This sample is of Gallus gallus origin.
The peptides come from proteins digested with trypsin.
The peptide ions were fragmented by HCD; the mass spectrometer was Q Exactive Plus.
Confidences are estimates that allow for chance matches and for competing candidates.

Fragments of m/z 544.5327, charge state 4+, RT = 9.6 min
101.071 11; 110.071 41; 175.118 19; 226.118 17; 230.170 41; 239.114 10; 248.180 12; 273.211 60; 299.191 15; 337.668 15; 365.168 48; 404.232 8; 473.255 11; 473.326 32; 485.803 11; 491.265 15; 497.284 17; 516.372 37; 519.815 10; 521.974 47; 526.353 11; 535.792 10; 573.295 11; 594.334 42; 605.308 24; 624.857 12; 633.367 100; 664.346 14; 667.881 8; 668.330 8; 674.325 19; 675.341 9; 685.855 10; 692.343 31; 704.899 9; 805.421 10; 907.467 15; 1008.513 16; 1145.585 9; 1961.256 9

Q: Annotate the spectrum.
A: 175.118: y_1 +R, 497.284: y_4 +PQP, 594.334: y_5 +P, 907.467: y_8 +GQQ, 1008.513: y_9 +T, 1145.585: y_10 +H, 573.295: y_10++, 685.855: y_12++ +PQ, 404.232: b_2 +[TMT6plex]-SS, 491.265: b_3 +S, 605.308: b_4 +N, 692.343: b_5 +S, 805.421: b_6 +L, 473.255: b_3-H2O, 674.325: b_5-H2O, 664.346: a_5, 101.071: imm. Q, 110.071: imm. H, 230.170: whole tag

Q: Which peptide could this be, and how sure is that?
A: [TMT6plex]-SSSNSLPQHTGQQPPQPR (very high, 99%)

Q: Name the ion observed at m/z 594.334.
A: That peak, m/z 594.334, is y_5: the last 5 residues (PPQPR), charge 1+.

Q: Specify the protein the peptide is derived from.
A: 3-phosphoinositide-dependent protein kinase 1 (PDPK1, A0A8V0Z6Y0), residues 72 to 89 (other genes whose proteins hold it: 1).